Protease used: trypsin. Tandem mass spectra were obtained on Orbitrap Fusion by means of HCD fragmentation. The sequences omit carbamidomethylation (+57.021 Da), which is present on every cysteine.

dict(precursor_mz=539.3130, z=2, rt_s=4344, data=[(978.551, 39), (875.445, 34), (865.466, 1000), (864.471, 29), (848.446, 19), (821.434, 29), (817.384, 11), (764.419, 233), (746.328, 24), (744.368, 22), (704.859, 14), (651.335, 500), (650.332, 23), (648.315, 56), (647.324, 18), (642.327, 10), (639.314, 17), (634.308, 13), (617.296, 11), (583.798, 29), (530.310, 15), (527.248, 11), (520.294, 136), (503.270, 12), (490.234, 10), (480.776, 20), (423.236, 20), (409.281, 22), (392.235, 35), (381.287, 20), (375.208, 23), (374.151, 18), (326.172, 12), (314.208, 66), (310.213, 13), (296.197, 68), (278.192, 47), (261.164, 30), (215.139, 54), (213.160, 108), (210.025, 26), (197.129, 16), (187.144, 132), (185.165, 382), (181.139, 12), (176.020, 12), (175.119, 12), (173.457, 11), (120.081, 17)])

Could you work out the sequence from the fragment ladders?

The precursor's neutral mass is 1076.611 Da, given m/z 539.3130 and charge 2+.

y-ion series, C-terminus onward, starting at 19.018 (water plus a proton):
y1 181.139: +162.121 = R(+6.02)
y2 278.192: +97.053 = P
y3 392.235: +114.043 = N
y4 520.294: +128.059 = Q
y5 651.335: +131.041 = M
y6 764.419: +113.084 = L/I
y7 865.466: +101.047 = T
y8 978.551: +113.085 = L/I
From the last y ion to the intact peptide (MH+): 99.07 = V

b ladder, read from the N-terminal end, beginning with a proton (1.007):
b2 213.160: +212.153 = a gap that may be L/I + V (this step gives no order)
b3 314.208: +101.048 = T

Peptide: VITIMQNPR[Label:13C(6)] | calculated mass: 1076.611 Da. These steps cannot tell L from I.

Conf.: 99%
Peak assignments:
| m/z | ion |
|---|---|
| 181.139 | y1 |
| 185.165 | a2 |
| 187.144 | internal IT-CO |
| 197.129 | internal IT-H2O |
| 213.160 | b2 |
| 215.139 | internal IT |
| 261.164 | y2-NH3 |
| 278.192 | y2 |
| 296.197 | b3-H2O |
| 314.208 | b3 |
| 326.172 | y5 2+ |
| 374.151 | internal MQN |
| 375.208 | y3-NH3 |
| 392.235 | y3 |
| 409.281 | b4-H2O |
| 480.776 | y8-H2O 2+ |
| 503.270 | y4-NH3 |
| 520.294 | y4 |
| 530.310 | prec-H2O 2+ |
| 634.308 | y5-NH3 |
| 651.335 | y5 |
| 764.419 | y6 |
| 848.446 | y7-NH3 |
| 865.466 | y7 |
| 978.551 | y8 |